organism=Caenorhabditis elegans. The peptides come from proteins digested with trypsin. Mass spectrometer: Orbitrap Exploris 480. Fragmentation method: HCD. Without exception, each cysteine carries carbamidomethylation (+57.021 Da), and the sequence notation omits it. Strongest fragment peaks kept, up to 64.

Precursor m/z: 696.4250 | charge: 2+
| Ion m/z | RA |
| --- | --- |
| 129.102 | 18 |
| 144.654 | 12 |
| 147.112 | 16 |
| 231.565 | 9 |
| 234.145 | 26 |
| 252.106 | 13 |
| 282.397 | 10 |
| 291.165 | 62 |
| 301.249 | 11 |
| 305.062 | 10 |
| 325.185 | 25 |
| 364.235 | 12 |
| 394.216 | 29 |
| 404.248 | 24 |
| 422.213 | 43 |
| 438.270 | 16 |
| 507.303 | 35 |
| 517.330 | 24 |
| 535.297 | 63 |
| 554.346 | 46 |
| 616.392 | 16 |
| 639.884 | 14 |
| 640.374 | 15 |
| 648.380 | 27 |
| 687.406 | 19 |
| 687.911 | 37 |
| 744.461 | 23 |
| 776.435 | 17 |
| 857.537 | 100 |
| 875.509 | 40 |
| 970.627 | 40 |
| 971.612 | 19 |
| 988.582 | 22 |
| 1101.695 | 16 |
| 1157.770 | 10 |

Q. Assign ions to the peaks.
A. y1-H2O 129.102, y1 147.112, y2 234.145, int(NH) 252.106, y3 291.165, int(HII) 364.235, a4 394.216, y4 404.248, b4 422.213, a5 507.303, y5 517.330, b5 535.297, y10(2+) 554.346, y6 616.392, y12(2+) 639.884, b6 648.380, precursor-H2O(2+) 687.406, precursor-NH3(2+) 687.911, y7 744.461, b7 776.435, y8 857.537, b8 875.509, y9 970.627, b9 988.582

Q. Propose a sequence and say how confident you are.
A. LGNHIIQVLLGSK 99%

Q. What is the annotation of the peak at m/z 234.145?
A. The signal at m/z 234.145 corresponds to y2, namely the last 2 residues (SK), charge 1+.

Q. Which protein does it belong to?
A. Guanyl-specific ribonuclease pgl-1 (pgl-1, Q9TZQ3), residues 311 to 323.

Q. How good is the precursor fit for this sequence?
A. The m/z calculates to 696.4221, so the error is +4.2 ppm.